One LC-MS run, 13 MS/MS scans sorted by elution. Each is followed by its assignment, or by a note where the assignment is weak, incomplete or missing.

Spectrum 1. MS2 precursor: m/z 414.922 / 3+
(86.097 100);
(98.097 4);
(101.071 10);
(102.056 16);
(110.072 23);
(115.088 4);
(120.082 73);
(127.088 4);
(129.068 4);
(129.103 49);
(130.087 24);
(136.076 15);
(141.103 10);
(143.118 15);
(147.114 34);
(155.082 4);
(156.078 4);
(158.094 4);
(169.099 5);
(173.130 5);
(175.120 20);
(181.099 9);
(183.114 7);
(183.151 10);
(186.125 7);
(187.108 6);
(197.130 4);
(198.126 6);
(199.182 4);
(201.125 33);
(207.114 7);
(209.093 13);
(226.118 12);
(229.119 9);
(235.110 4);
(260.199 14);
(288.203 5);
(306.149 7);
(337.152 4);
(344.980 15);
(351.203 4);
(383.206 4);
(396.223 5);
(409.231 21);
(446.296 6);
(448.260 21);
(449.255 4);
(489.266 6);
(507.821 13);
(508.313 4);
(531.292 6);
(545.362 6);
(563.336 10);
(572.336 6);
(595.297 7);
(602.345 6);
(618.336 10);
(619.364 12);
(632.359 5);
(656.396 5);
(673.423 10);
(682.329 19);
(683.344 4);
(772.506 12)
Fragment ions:
- imm(L/I), 86.097
- imm(Q), 101.071
- imm(E), 102.056
- y1-H2O, 129.103
- y1-NH3, 130.087
- y1, 147.114
- a2, 201.125
- b2, 229.119
- y2, 260.199
- y4, 446.296
- y9++, 507.821
- y5, 545.362
- y10-H2O++, 563.336
- y10++, 572.336
- y6-NH3, 656.396
- y6, 673.423
- y7, 772.506
Assignment: VEGK[Carbamidomethyl]VQVSVLK, favoured, 70%; alternatively something unlisted, outside chance, 30%

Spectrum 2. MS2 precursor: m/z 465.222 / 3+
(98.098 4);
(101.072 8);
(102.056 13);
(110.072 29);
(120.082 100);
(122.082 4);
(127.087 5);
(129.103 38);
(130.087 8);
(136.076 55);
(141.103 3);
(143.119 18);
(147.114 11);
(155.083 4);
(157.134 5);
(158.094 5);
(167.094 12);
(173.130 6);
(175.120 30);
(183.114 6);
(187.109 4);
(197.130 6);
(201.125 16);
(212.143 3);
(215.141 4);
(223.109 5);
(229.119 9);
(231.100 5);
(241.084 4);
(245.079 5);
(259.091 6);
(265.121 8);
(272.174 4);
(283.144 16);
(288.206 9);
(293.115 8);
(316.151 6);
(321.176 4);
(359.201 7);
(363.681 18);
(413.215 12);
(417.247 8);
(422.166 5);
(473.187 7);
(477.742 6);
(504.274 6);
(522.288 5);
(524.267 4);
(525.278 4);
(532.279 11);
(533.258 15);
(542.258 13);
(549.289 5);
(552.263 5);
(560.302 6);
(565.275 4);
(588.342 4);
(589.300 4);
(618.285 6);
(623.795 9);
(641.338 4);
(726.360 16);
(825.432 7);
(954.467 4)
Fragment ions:
- imm(E), 102.056
- imm(H), 110.072
- imm(F), 120.082
- imm(Y), 136.076
- y1-NH3, 158.094
- y1, 175.120
- int. EV-CO, 201.125
- int. EV, 229.119
- int. YE-CO, 265.121
- a2, 283.144
- int. YE, 293.115
- y5++, 363.681
- y6++, 413.215
- y3, 417.247
- y7++, 477.742
- y4, 532.279
- y8-H2O++, 533.258
- y8++, 542.258
- y9++, 623.795
- y5, 726.360
- y6, 825.432
- y7, 954.467
Assignment: FYEEVH[Carbamidomethyl]DLER, favoured, 65%; alternatively FYEEVHD[Carbamidomethyl]LER, outside chance, 5%; alternatively something unlisted, outside chance, 30%
The peaks do not settle the modification site.

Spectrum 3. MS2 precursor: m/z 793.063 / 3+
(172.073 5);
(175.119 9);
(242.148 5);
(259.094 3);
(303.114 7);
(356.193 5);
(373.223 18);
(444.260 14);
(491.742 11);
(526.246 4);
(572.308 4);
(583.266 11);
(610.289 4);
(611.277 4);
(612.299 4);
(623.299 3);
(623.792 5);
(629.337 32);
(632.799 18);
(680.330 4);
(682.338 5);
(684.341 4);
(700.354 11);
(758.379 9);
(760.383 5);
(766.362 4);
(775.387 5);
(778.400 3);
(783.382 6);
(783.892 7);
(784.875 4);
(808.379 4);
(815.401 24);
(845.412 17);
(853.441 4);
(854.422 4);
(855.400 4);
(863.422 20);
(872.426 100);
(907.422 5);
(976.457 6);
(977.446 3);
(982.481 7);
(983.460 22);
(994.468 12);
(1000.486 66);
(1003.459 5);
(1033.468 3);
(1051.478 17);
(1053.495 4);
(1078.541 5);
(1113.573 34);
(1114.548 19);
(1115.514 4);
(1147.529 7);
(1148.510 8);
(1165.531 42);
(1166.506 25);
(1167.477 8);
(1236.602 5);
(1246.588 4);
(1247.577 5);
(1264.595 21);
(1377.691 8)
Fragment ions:
- int. GN, 172.073
- y1, 175.119
- b2, 259.094
- int. MGN, 303.114
- y3-NH3, 356.193
- y3, 373.223
- y4, 444.260
- y10-H2O++, 491.742
- b9++, 526.246
- y5, 572.308
- b10++, 583.266
- b5-NH3, 612.299
- b11-H2O++, 623.792
- y6, 629.337
- b11++, 632.799
- b12-H2O++, 680.330
- b6-H2O, 682.338
- b6, 700.354
- y7, 758.379
- y8, 815.401
- b7-H2O, 845.412
- y9-H2O, 854.422
- y9-NH3, 855.400
- b7, 863.422
- y9, 872.426
- b8-H2O, 976.457
- b8-NH3, 977.446
- y10-H2O, 982.481
- y10-NH3, 983.460
- b8, 994.468
- y10, 1000.486
- b9-H2O, 1033.468
- b9, 1051.478
- y11, 1113.573
- b10-H2O, 1147.529
- b10-NH3, 1148.510
- b10, 1165.531
- a11, 1236.602
- b11-H2O, 1246.588
- b11-NH3, 1247.577
- b11, 1264.595
- b12, 1377.691
Assignment: EEVK[Methyl]EAYMGNVLQGGEGQAPTR, uncertain, 60%; alternatively EEVKE[Methyl]AYMGNVLQGGEGQAPTR, outside chance, 25%; alternatively something unlisted, outside chance, 15%
The peaks do not settle the modification site.
Protein match: Acetyl-CoA acetyltransferase, mitochondrial (ACAT1, P24752)

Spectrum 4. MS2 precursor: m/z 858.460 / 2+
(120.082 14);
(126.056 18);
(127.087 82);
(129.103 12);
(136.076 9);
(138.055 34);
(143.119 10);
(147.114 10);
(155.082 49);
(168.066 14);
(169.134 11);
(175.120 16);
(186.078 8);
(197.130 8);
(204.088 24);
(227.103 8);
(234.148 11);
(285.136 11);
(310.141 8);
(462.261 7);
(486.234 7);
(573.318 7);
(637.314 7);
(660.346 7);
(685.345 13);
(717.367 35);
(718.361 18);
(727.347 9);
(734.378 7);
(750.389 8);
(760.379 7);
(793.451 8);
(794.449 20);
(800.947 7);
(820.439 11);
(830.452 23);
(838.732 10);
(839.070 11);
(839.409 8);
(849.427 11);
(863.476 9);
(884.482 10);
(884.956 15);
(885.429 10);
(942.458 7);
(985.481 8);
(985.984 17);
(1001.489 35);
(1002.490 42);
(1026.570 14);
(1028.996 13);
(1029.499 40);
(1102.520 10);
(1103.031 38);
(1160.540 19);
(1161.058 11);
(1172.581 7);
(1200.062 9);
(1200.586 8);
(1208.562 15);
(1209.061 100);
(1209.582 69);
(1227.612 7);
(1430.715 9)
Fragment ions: no assignments
Assignment: no peptide assigned

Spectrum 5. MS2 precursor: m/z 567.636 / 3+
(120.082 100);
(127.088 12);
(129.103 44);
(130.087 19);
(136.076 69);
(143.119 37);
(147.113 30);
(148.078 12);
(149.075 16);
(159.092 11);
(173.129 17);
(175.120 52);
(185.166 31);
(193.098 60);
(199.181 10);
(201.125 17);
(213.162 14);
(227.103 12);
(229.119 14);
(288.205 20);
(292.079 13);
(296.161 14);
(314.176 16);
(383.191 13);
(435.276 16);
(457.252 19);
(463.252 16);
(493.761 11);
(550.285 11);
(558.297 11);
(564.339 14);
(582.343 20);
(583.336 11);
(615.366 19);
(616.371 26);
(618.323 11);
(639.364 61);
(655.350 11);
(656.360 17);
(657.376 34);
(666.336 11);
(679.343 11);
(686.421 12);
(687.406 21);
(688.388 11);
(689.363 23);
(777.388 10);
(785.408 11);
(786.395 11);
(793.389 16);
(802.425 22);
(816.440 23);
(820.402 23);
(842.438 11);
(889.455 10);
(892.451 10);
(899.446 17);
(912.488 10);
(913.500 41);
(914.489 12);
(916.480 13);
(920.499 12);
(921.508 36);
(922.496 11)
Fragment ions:
- imm(F), 120.082
- imm(Y), 136.076
- a2, 173.129
- y1, 175.120
- b2, 201.125
- y2, 288.205
- y3, 435.276
- y4, 582.343
- y5, 639.364
- b7, 785.408
- y6, 802.425
- b8, 899.446
- y7, 916.480
Assignment: LSK[Methyl]QEGQNYGFFLR, uncertain, 60%; alternatively LSKQE[Methyl]GQNYGFFLR, outside chance, 25%; alternatively something unlisted, outside chance, 15%
The peaks do not settle the modification site.
Protein match: Na(+)/H(+) exchange regulatory cofactor NHE-RF3 (PDZK1, Q5T2W1)

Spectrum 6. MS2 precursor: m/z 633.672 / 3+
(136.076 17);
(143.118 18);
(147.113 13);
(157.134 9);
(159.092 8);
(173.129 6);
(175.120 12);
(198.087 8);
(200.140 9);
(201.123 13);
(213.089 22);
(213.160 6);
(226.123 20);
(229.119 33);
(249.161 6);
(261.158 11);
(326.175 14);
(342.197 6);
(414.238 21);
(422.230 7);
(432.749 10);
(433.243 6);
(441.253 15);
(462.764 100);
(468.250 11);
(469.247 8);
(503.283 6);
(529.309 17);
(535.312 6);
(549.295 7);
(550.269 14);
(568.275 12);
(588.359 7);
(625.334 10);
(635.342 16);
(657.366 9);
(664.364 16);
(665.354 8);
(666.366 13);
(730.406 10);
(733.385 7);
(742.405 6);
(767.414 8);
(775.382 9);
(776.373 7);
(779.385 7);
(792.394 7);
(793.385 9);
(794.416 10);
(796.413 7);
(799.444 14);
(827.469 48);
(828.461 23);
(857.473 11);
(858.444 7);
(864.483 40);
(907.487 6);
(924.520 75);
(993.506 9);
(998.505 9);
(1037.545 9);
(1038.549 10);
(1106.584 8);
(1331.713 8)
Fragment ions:
- imm(Y), 136.076
- y1, 147.113
- y7++, 432.749
- b5-H2O, 550.269
- b5, 568.275
- y11-H2O++, 657.366
- y11++, 666.366
- b7-H2O, 775.382
- b7, 793.385
- y7, 864.483
- y11, 1331.713
Assignment: QNPDIPQLEPSDYLK[Methyl]K, outside chance, 25%; alternatively QNPDIPQLEPSD[Methyl]YLKK, outside chance, 10%; alternatively something unlisted, favoured, 65%
The peaks do not settle the modification site.

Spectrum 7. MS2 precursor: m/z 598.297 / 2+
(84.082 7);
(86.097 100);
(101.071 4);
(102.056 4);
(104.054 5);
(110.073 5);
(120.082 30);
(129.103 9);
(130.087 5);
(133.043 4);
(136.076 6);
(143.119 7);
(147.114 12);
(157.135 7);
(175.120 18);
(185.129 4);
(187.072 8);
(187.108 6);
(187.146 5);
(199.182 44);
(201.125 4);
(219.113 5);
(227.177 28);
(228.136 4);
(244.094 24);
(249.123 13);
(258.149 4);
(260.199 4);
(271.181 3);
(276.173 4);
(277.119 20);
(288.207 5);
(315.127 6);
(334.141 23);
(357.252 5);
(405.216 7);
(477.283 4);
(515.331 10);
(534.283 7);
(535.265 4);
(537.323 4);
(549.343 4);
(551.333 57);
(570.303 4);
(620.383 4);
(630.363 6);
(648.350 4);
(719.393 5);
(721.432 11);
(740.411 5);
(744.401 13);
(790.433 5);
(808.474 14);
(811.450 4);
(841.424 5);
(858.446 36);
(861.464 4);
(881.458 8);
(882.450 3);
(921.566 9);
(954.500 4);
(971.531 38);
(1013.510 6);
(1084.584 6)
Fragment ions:
- imm(K-NH3), 84.082
- imm(L/I), 86.097
- imm(F), 120.082
- y1-H2O, 129.103
- y1-NH3, 130.087
- imm(C(cam)), 133.043
- y1, 147.114
- b2, 187.072
- b3, 244.094
- y2, 260.199
- b4, 315.127
- y5, 549.343
- y6, 620.383
- y7, 721.432
- y8, 881.458
Assignment: [Formyl]-SAGAC[Carbamidomethyl]TAAAFLK, favoured, 70%; alternatively something unlisted, outside chance, 30%

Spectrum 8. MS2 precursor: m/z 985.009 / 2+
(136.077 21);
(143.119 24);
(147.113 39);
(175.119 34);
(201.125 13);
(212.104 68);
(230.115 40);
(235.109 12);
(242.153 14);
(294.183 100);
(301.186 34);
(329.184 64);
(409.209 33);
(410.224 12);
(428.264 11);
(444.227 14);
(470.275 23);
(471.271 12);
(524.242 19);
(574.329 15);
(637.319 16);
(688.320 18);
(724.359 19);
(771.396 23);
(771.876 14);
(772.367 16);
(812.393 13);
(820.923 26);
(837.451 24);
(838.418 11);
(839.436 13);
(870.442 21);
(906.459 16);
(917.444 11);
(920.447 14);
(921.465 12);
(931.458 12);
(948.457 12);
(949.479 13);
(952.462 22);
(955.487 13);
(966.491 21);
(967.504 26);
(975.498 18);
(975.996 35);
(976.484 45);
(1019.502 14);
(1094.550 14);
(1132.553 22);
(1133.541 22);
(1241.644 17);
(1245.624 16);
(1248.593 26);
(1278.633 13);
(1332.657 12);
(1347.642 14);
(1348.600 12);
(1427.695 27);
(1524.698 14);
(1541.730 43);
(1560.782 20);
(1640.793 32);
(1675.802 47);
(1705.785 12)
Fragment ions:
- y1, 147.113
- int. LS, 201.125
- b3-H2O, 212.104
- b3, 230.115
- y2, 294.183
- a4, 301.186
- b4, 329.184
- y3, 409.209
- y4, 524.242
- y5, 637.319
- y6, 724.359
- y14-NH3++, 812.393
- y14++, 820.923
- y7, 837.451
- b16++, 838.418
- y15++, 870.442
- y8, 952.462
- prec-H2O++, 975.996
- prec-NH3++, 976.484
- b11, 1132.553
- y10, 1241.644
- b12, 1245.624
- b13, 1332.657
- y12, 1427.695
- y13-NH3, 1524.698
- y13, 1541.730
- b15, 1560.782
- y14, 1640.793
- b16, 1675.802
Assignment: GTAVVNGEFK[Methyl]DLSLDDFK, favoured, 80%; alternatively GTAVVNGEFKD[Methyl]LSLDDFK, outside chance, 5%; alternatively something unlisted, outside chance, 15%
The peaks do not settle the modification site.
Protein match: Thioredoxin-dependent peroxide reductase, mitochondrial (PRDX3, P30048)

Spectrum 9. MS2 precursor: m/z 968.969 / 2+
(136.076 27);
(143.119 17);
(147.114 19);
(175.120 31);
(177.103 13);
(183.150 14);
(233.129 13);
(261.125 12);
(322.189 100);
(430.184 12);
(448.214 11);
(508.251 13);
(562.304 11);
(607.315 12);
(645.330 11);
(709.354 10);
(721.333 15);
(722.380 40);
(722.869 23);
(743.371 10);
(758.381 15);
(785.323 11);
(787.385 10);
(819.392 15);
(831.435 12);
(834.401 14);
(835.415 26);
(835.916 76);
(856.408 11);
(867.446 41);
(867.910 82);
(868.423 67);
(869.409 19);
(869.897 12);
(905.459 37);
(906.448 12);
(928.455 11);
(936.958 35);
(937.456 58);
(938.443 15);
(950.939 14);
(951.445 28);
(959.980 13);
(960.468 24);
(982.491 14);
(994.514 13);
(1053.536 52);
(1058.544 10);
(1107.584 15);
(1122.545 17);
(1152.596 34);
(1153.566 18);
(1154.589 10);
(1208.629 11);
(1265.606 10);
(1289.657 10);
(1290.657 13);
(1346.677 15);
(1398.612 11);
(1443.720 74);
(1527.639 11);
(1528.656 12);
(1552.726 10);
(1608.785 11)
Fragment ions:
- y1, 175.120
- y2, 322.189
- y4, 508.251
- y5, 607.315
- y11++, 645.330
- y13++, 722.380
- prec-CH4SO++, 936.958
- prec-CH4SO++ M+1, 937.456
- y8, 982.491
- y9, 1053.536
- y10, 1152.596
- y11, 1289.657
- y11 M+1, 1290.657
- y12, 1346.677
- y13, 1443.720
Assignment: MGSM[Oxidation]APGHVADFLVADFR, favoured, 65%; alternatively M[Oxidation]GSMAPGHVADFLVADFR, outside chance, 35%
The peaks do not settle the modification site.
Protein match: Ketohexokinase (KHK, P50053)

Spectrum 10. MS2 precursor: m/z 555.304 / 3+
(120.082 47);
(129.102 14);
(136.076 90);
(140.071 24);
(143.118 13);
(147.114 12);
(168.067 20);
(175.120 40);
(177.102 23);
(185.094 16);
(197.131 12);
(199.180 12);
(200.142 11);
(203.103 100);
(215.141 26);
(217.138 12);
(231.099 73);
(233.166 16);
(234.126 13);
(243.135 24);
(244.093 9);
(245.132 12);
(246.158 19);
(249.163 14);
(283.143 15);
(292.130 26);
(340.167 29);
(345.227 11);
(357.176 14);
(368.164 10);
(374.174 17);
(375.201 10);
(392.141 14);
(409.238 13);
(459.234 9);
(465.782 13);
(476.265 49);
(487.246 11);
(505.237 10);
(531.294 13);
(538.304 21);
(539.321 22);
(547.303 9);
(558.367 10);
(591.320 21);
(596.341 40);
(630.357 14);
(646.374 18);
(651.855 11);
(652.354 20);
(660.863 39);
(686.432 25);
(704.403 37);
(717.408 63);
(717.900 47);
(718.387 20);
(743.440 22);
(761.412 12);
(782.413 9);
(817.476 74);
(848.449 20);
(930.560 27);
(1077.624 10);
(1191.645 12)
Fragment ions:
- imm(F), 120.082
- y1, 175.120
- a2, 203.103
- int. EL-CO, 215.141
- int. IM-CO, 217.138
- b2, 231.099
- int. EL, 243.135
- int. EN, 244.093
- int. IM, 245.132
- int. LEN, 357.176
- int. NFI, 375.201
- y6++, 409.238
- y7++, 465.782
- y8++, 539.321
- y4, 558.367
- y9++, 596.341
- y10-H2O++, 651.855
- y10-NH3++, 652.354
- y10++, 660.863
- y5, 686.432
- y11++, 717.408
- y6, 817.476
- y7, 930.560
- y8, 1077.624
Assignment: TELENFIMQQIK[Methyl]R, probable, 85%; alternatively something unlisted, outside chance, 15%
Intensity explained: 48% | Protein match: UDP-glucuronosyltransferase 2B7 (UGT2B7, P16662)

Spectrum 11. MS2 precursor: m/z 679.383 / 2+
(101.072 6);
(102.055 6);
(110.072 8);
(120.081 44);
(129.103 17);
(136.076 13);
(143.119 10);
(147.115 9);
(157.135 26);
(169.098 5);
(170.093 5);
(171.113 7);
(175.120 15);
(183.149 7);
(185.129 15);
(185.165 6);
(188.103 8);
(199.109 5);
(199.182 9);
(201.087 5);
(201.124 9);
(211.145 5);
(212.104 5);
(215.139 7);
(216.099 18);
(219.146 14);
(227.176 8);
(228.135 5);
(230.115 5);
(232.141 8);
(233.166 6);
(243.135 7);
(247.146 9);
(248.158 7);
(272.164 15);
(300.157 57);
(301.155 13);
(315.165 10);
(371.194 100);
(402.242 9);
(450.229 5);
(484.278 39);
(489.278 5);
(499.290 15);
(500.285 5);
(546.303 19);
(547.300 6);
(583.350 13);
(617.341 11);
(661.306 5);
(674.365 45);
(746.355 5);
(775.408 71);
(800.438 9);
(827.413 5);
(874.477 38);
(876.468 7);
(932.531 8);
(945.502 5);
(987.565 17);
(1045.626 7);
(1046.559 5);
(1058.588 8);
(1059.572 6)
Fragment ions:
- int. GI-CO, 143.119
- int. AL-CO, 157.135
- int. GI, 171.113
- y1, 175.120
- int. AL, 185.129
- int. VT, 201.124
- int. TGA-H2O, 212.104
- int. AGS, 216.099
- int. GIG, 228.135
- int. TGA, 230.115
- y2, 232.141
- a3, 272.164
- b3, 300.157
- int. GSGI, 315.165
- b4, 371.194
- y4, 402.242
- b5, 484.278
- y5, 489.278
- y6, 546.303
- b6, 583.350
- y7, 617.341
- y8, 674.365
- y9, 775.408
- y10, 874.477
- y11, 987.565
- y12, 1058.588
Assignment: [Formyl]-SALALVTGAGSGIGR, probable, 90%
Intensity explained: 64% | Protein match: (3R)-3-hydroxyacyl-CoA dehydrogenase (HSD17B8, Q92506)

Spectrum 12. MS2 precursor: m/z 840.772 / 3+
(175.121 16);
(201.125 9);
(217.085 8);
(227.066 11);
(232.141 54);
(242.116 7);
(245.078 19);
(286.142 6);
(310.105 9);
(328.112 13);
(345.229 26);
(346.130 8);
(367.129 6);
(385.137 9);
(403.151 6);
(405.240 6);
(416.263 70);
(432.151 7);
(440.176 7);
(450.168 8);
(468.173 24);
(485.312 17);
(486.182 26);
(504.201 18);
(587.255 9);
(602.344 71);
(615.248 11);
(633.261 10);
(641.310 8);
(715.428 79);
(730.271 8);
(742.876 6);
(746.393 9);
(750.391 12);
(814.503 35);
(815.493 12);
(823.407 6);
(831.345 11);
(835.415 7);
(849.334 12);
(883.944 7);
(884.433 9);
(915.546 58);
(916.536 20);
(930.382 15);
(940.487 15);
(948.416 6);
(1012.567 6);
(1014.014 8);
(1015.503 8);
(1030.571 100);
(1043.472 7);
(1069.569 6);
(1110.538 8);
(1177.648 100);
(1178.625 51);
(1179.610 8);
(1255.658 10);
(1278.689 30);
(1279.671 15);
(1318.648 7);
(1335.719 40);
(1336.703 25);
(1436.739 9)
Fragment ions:
- y1, 175.121
- b5, 641.310
- y15++, 883.944
- y16++, 940.487
- y17++, 1014.014
- y11, 1335.719
Assignment: LNEHFLNTTDFLDTIK[Methyl]SNLDR, outside chance, 20%; alternatively LNEHFLNTTDFLD[Methyl]TIKSNLDR, outside chance, 5%; alternatively LNEHFLNTTDFLDTIKSNLD[Methyl]R, outside chance, 5%; alternatively something unlisted, favoured, 70%
The peaks do not settle the modification site.

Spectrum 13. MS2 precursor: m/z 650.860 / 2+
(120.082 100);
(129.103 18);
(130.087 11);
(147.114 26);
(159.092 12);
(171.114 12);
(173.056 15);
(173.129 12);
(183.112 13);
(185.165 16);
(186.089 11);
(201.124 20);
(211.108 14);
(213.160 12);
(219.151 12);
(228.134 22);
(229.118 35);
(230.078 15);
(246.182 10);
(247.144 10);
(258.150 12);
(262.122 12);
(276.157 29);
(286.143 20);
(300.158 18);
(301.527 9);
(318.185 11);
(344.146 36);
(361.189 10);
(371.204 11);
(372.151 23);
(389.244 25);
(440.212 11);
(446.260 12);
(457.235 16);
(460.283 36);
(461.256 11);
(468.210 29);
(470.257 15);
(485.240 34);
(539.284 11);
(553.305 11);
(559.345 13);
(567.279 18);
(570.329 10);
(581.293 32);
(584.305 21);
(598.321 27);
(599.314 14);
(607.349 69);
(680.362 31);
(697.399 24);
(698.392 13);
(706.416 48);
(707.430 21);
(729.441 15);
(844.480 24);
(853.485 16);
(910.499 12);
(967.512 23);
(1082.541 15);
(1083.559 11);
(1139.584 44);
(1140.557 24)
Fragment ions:
- y1-H2O, 129.103
- y1-NH3, 130.087
- y1, 147.114
- a2, 201.124
- b2-H2O, 211.108
- b2, 229.118
- y2, 246.182
- b3, 344.146
- y4, 446.260
- b4, 457.235
- y5, 559.345
- y7, 729.441
- y8, 844.480
Assignment: [Formyl]-SLDLDGIIAEVK, probable, 85%; alternatively something unlisted, outside chance, 15%
Intensity explained: 19% | Protein match: Keratin, type II cytoskeletal 7 (KRT7, P08729)

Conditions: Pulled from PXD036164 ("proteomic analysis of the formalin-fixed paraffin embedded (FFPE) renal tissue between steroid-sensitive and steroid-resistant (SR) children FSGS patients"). organism=Homo sapiens. Pediatric focal segmental glomerulosclerosis patients were compared by steroid response to find proteins and pathways linked to steroid resistance. Formalin-fixed paraffin-embedded renal biopsies from steroid-sensitive and steroid-resistant patients were profiled by label-free LC-MS/MS proteomics. Enzyme: trypsin. The mass spectrometer used was Q Exactive HF, with HCD as the fragmentation method.